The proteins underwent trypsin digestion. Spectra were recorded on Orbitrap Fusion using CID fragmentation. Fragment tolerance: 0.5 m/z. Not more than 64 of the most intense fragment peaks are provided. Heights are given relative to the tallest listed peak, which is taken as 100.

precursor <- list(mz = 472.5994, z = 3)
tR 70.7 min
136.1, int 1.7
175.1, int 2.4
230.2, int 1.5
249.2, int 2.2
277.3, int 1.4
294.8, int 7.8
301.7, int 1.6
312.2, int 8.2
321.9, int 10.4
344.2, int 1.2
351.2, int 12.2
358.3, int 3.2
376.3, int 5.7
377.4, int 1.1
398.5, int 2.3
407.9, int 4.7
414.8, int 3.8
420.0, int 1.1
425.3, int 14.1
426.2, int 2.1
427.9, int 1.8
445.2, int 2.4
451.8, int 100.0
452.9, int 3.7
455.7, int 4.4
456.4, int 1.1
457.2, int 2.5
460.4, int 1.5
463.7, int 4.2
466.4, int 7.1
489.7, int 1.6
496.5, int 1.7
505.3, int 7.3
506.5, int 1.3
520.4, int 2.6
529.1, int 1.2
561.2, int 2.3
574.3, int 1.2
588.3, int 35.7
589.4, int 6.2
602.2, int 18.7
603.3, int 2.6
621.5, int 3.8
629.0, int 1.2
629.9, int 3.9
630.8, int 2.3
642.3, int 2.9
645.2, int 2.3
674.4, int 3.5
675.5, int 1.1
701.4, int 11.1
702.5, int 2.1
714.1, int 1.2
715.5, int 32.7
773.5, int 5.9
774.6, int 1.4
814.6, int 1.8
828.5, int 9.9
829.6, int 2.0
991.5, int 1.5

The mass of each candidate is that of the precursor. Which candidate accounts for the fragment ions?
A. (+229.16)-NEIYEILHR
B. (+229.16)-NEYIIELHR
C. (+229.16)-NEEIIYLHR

Candidate C. b and y ions with a match: 6 for A, 7 for B and 15 for C.

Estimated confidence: 99%
Assigned peaks: y1 175.1, y2 312.2, y3 425.3, y4 588.3, y4(2+) 294.8, y5 701.4, y5(2+) 351.2, y6 814.6, y6(2+) 407.9, b3 602.2, b4 715.5, b5 828.5, b5(2+) 414.8, b6 991.5, b8(2+) 621.5, a2 445.2, y3 isotope 426.2, y4 isotope 589.4, b3 isotope 603.3, y5 isotope 702.5, b5 isotope 829.6